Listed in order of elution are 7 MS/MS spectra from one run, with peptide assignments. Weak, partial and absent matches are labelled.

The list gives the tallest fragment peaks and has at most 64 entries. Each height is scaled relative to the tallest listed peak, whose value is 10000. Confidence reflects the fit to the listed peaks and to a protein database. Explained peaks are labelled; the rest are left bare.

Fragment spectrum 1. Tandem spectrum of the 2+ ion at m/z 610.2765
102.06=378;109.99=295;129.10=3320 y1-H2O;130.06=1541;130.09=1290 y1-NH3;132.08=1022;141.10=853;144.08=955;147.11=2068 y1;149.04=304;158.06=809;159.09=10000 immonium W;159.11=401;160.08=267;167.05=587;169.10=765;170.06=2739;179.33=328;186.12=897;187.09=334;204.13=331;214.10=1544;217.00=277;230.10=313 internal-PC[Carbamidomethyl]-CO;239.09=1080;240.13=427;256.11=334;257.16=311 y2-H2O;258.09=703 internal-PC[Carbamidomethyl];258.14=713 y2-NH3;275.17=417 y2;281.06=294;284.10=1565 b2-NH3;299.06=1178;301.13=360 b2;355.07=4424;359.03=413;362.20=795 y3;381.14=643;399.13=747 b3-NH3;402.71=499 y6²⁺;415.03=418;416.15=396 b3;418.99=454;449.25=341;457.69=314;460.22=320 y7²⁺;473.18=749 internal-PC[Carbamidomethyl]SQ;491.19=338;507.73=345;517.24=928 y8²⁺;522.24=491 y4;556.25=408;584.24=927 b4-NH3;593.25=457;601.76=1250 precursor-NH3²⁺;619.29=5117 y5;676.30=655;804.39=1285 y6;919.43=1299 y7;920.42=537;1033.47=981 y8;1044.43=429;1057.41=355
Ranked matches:
1. WNDK[Carbamidomethyl]PC[Carbamidomethyl]SQK 0.75
2. anything else 0.25

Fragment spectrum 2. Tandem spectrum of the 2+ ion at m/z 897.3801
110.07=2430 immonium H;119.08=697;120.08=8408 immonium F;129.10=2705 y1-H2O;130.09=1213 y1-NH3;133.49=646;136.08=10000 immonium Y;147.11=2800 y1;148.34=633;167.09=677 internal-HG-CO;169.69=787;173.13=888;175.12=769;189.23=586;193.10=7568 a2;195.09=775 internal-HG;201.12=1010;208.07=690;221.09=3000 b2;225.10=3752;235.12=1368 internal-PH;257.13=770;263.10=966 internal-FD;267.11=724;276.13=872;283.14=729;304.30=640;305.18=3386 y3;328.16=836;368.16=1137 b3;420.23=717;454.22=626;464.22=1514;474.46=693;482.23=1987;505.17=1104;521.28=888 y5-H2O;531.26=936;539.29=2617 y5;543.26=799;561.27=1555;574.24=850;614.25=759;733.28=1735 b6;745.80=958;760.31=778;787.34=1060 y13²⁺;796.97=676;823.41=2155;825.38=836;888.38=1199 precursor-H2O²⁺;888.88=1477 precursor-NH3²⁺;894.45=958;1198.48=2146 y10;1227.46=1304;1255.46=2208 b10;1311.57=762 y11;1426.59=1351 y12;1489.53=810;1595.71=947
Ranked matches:
1. GYFDLDEETYPHGTK, carrying a sodium ion in place of a proton (+21.982 Da) at an undetermined site 0.90

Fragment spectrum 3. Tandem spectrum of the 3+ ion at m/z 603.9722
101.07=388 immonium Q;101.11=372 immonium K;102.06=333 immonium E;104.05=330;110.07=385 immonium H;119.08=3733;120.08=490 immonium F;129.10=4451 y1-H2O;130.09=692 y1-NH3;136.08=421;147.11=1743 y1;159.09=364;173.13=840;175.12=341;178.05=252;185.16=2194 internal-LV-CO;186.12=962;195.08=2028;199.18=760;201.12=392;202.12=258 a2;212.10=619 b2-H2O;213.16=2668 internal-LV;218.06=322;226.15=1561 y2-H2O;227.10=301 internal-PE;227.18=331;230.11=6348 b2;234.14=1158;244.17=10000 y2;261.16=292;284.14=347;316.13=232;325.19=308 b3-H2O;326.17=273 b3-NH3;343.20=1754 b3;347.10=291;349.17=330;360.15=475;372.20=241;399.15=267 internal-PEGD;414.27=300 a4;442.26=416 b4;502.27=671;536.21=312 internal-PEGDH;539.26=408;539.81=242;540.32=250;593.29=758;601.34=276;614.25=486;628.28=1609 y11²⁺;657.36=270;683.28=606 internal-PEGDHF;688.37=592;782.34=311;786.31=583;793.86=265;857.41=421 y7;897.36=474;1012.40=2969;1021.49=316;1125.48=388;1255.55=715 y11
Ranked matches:
1. TQLVIPEGDHFVDDPK 0.90
Modified residues: none | Calculated monoisotopic mass: 1808.8945 Da | Backbone bonds with an ion: 7 of 15

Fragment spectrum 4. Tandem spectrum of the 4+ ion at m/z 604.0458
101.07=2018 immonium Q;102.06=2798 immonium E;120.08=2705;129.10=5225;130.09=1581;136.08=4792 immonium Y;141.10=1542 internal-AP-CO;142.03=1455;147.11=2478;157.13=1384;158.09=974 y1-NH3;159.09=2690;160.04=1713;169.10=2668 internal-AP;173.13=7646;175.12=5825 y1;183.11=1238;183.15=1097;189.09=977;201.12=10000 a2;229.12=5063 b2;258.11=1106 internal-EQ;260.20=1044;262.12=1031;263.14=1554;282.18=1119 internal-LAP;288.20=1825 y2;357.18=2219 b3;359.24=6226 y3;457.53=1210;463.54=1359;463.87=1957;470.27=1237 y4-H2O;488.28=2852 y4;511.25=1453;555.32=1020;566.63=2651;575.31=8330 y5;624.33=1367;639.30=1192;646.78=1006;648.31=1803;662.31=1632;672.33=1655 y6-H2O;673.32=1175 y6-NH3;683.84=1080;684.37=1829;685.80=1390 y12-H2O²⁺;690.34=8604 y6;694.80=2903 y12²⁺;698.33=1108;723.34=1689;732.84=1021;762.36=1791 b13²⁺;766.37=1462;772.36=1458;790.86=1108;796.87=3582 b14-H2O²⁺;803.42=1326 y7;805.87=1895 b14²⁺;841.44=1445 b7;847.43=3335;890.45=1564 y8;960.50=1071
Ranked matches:
1. VEQLKQDLAPYAESLDSEALR with a potassium ion in place of a proton (+37.956 Da) (unlocalised) 0.90

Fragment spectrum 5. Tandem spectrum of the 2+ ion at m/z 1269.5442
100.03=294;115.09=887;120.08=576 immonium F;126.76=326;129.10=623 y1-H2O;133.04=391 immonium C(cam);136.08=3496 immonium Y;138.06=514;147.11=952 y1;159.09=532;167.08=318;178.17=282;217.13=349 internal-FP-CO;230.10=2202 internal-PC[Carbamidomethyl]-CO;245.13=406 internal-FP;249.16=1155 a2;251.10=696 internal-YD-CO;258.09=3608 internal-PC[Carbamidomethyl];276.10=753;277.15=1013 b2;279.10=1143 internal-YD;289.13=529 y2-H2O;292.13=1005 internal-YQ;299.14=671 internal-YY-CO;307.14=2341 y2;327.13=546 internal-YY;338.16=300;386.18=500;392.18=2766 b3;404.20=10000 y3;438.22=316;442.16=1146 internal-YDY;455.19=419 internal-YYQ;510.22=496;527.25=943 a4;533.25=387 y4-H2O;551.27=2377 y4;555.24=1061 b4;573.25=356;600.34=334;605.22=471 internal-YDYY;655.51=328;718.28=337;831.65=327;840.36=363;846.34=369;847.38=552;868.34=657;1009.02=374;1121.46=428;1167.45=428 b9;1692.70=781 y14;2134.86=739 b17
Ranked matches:
1. IYDYYQPSDQAETEYVFPC[Carbamidomethyl]K with a sodium ion in place of a proton (+21.982 Da) (unlocalised) 0.40
2. anything else 0.60

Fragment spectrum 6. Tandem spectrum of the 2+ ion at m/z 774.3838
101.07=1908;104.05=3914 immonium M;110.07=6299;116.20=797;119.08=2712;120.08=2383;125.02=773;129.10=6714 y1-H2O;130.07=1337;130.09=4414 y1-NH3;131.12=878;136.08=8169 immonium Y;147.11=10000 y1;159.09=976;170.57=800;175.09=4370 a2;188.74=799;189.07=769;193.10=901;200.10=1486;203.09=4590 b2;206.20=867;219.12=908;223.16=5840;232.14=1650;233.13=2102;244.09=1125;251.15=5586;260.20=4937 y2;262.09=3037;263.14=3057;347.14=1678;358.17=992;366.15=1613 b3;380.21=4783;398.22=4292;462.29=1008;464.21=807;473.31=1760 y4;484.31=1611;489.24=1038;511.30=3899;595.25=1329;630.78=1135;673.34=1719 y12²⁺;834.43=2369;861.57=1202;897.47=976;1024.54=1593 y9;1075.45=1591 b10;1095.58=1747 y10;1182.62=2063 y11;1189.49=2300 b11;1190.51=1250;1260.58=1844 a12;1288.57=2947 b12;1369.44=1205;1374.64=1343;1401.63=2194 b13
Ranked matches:
1. MAYSAGLMIDNVLK + a sodium ion in place of a proton (+21.982 Da) (site open) 0.90

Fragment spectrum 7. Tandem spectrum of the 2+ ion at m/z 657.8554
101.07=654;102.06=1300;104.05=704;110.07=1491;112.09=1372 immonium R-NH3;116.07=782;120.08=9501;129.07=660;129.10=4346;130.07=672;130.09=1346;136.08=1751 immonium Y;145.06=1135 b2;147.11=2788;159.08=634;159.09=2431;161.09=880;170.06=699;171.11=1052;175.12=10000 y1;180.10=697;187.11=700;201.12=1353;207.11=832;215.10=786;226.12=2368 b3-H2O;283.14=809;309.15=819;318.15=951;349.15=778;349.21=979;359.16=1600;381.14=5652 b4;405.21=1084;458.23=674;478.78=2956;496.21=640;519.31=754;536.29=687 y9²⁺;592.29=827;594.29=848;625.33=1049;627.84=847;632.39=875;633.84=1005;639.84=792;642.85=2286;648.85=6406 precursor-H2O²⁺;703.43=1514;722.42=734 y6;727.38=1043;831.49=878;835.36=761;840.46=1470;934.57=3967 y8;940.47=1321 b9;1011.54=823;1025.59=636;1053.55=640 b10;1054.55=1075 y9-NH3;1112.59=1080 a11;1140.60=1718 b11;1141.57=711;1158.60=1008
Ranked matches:
1. GSVDVLYLALSR, carrying a sodium ion in place of a proton (+21.982 Da) at an undetermined site 0.45
2. GSVDVIYLALSR plus a sodium ion in place of a proton (+21.982 Da), site not determined 0.45

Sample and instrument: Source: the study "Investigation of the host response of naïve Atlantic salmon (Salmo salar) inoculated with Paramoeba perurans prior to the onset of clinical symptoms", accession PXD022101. The biological material was derived from Salmo salar. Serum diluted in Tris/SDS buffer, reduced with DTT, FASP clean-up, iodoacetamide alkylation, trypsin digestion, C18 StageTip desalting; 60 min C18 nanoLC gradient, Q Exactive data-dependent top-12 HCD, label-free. Digestion of the proteins employed trypsin. Data were collected with HCD fragmentation on Q Exactive.